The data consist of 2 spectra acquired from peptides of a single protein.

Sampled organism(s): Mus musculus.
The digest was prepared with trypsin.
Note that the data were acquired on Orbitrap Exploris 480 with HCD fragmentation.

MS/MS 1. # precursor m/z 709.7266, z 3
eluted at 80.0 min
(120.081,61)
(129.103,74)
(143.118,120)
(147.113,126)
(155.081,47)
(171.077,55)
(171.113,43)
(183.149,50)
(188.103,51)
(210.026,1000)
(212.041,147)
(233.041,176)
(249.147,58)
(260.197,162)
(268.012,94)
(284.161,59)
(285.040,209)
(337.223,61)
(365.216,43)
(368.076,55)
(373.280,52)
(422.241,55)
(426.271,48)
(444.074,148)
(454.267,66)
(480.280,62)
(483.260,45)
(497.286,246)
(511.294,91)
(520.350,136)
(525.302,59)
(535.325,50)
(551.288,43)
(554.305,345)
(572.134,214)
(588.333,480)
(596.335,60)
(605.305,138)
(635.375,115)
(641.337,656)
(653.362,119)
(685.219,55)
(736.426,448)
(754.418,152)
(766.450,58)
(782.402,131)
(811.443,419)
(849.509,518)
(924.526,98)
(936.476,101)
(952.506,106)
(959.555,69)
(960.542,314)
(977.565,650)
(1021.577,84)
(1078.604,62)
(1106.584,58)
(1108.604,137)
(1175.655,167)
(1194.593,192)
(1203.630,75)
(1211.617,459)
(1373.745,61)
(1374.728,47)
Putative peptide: GLP[+15.9949]GIAGALGEPGPLGISGPPGAR
Assignment confidence: high
Annotated peaks: 143.118: a2; 171.113: b2; 249.147: y5^2+; 284.161: b3; 422.241: int PGPLG; 426.271: a5; 454.267: b5; 483.260: int P[+15.9949]GIAGA; 497.286: y5; 511.294: y11^2+; 525.302: b6; 535.325: int PGPLGI; 554.305: y6; 588.333: y13^2+; 641.337: y7; 653.362: b8; 754.418: y8; 766.450: b9; 811.443: y9; 924.526: y10; 952.506: b11; 1021.577: y11; 1078.604: y12; 1106.584: b13; 1175.655: y13; 1203.630: b14; 1373.745: b16

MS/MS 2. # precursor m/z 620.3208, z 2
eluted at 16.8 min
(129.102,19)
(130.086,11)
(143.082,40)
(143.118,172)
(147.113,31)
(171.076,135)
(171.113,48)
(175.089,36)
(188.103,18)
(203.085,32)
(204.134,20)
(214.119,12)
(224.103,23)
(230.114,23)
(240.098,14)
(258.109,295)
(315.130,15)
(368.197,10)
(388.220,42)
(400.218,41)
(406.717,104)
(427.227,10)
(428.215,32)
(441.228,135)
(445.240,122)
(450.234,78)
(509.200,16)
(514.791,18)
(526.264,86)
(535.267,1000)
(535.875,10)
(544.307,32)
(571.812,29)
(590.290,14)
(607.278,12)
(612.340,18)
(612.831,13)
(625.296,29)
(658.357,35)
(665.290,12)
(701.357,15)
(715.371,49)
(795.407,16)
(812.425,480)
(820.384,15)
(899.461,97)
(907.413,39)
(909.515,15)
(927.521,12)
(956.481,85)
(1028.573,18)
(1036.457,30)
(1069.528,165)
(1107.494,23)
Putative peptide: GLP[+15.9949]GSPGNVGPSGK
Assignment confidence: high
Annotated peaks: 129.102: y1-H2O; 130.086: y1-NH3; 143.082: int P[+15.9949]G-CO; 143.118: a2; 147.113: y1; 171.076: int P[+15.9949]G; 171.113: b2; 204.134: y2; 214.119: int NV; 240.098: int P[+15.9949]GS-H2O; 258.109: int P[+15.9949]GS; 388.220: y4; 400.218: a5; 406.717: y9^2+; 427.227: y5-H2O; 428.215: b5; 441.228: y10-H2O^2+; 445.240: y5; 450.234: y10^2+; 526.264: y12-H2O^2+; 535.267: y12^2+; 544.307: y6; 658.357: y7; 715.371: y8; 795.407: b9; 812.425: y9; 899.461: y10; 956.481: y11; 1069.528: y12

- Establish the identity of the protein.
  Collagen alpha-2(I) chain (Col1a2, Q01149).

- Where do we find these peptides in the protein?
  GLPGSPGNVGPSGK (457-470), GLPGIAGALGEPGPLGISGPPGAR (889-912).

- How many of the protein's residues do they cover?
  Together they cover 38 out of 1372 residues (3%).